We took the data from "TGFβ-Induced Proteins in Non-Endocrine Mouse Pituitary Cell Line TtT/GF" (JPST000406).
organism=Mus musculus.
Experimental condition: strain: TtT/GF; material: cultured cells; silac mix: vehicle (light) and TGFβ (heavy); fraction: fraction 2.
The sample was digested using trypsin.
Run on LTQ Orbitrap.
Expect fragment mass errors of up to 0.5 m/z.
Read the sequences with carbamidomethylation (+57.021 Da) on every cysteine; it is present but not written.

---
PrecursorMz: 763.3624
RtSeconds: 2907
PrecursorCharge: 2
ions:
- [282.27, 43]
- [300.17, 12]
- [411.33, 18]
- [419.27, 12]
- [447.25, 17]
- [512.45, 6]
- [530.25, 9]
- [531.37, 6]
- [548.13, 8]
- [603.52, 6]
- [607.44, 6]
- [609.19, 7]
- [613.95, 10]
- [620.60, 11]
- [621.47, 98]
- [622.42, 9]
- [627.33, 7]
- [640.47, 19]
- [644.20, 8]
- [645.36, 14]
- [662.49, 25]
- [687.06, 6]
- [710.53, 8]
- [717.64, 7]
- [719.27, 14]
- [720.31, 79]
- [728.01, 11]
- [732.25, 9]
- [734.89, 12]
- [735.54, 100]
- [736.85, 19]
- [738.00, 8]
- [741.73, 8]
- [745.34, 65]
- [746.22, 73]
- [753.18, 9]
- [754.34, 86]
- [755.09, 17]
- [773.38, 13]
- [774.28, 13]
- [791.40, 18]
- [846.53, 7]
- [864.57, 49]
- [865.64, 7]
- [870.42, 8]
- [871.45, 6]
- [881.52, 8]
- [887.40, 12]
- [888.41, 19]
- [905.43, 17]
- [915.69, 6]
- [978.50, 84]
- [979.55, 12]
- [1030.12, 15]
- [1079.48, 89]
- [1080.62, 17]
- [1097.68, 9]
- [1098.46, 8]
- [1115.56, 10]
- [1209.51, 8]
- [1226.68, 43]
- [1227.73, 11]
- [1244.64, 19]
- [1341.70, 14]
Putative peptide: SPDFTNENPLETR[Label:13C(6)]
Estimated confidence: 99%
Formula: C58[13C]6H98N18O25
Theoretical neutral mass: 1524.7152 Da
Precursor error: -3.2 ppm
Share of listed intensity explained: 70%
Bond coverage: 10 of 12
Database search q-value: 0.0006
Source protein: Sodium/potassium-transporting ATPase subunit alpha-1 (Atp1a1, Q8VDN2)
Organism: Mus musculus
Precursor neutral mass: 1524.710 Da
Identified fragments: 282.27 = y2+; 300.17 = b3+; 411.33 = y3+; 419.27 = a4+; 447.25 = b4+; 530.25 = b5-H2O+; 603.52 = y5-H2O+; 613.95 = y10++; 621.47 = y5+; 622.42 = y5+ iso1; 645.36 = b6-NH3+; 662.49 = b6+ or y11-H2O++; 720.31 = y12++; 735.54 = y6+; 754.34 = prec-H2O++; 773.38 = b7-H2O+; 791.40 = b7+; 846.53 = y7-H2O+; 864.57 = y7+; 865.64 = y7+ iso1; 887.40 = b8-H2O+; 888.41 = b8-NH3+; 905.43 = b8+; 978.50 = y8+; 979.55 = y8+ iso1; 1079.48 = y9+; 1080.62 = y9+ iso1; 1115.56 = b10+; 1209.51 = y10-NH3+; 1226.68 = y10+; 1227.73 = y10+ iso1; 1244.64 = b11+; 1341.70 = y11+